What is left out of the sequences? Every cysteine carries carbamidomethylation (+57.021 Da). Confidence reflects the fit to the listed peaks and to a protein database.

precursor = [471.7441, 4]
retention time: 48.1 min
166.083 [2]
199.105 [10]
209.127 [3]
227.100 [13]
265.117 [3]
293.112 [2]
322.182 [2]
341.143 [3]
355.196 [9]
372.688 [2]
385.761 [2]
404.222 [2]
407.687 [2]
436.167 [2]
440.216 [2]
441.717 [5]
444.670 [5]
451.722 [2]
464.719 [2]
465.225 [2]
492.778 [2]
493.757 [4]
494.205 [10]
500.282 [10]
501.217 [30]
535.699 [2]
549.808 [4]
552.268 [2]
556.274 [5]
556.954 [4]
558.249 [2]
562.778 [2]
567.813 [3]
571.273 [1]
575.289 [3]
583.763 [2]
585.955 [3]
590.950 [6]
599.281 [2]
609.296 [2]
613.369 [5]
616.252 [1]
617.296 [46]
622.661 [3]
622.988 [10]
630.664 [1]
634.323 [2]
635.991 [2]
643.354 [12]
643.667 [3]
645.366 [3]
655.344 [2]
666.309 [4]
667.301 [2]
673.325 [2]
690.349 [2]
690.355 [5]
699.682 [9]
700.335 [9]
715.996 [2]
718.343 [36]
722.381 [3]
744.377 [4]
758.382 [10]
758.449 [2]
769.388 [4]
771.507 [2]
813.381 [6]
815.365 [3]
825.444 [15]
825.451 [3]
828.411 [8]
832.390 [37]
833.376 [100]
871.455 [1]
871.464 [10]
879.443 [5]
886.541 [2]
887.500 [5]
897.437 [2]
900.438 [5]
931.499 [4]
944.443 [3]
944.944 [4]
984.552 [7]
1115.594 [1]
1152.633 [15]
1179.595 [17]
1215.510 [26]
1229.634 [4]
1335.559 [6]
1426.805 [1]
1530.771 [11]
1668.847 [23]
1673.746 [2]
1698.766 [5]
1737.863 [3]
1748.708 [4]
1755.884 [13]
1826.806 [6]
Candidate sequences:
1. KSPENVNMLLDQRPDK 0.99
Modifications: none | Mass error: -5.2 ppm | Explained intensity: 18% | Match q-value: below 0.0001 | Observed mass: 1882.947 Da | Order not shown by the fragments: P3-N5, Q12-D15
Fragment annotation: 1668.85: y14, 1755.88: y15, 643.35: y5, 871.46: y7, 199.11: b2-17, 758.38: y6, 984.55: y8, 900.44: b8, 556.27: b5, 441.72: b8-18^2+, 556.95: y14^3+, 769.39: b7, 1229.63: y10, 1737.86: b15, 585.96: y15^3+, 655.34: b6, 492.78: y8^2+, 322.18: y5^2+, 1115.59: y9

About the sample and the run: The sample was obtained from Cuniculiplasma divulgatum. The sample: strain: S5 (JCM 30642T); material: cells; medium: modified DSMZ medium 88. The peptides come from proteins digested with trypsin.